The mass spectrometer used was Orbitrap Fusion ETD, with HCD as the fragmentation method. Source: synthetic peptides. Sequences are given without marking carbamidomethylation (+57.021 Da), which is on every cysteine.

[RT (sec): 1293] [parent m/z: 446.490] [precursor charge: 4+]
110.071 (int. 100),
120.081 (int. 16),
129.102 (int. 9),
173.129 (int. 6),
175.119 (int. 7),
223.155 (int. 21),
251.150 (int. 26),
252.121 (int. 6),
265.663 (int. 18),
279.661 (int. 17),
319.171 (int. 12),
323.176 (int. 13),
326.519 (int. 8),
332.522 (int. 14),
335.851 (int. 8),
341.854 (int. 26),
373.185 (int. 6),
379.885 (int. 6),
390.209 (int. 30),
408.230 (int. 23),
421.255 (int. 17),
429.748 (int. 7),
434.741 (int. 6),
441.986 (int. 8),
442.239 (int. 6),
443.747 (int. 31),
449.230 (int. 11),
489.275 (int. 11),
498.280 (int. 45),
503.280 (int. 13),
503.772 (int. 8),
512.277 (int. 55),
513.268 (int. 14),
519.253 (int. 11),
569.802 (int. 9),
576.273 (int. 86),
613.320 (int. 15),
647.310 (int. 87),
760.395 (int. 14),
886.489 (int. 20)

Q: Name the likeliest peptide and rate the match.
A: HLIGHSLGAHLAGEAGSR (high, 99%)

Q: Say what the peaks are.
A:
  110.071 imm. H
  175.119 y1
  223.155 a2
  251.150 b2
  279.661 b5^2
  319.171 y3
  323.176 b6^2
  341.854 b10^3
  373.185 y4-NH3
  390.209 y4
  408.230 b8^2
  421.255 b4
  434.741 b9-H2O^2
  441.986 p-H2O^4
  442.239 p-H2O^4 13C
  443.747 b9^2
  449.230 y9^2
  512.277 b10^2
  519.253 y5
  569.802 y12^2
  576.273 y6
  613.320 y13^2
  647.310 y7
  760.395 y8
  886.489 b9

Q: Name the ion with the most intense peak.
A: m/z 110.071 represents imm. H, namely the immonium ion of histidine.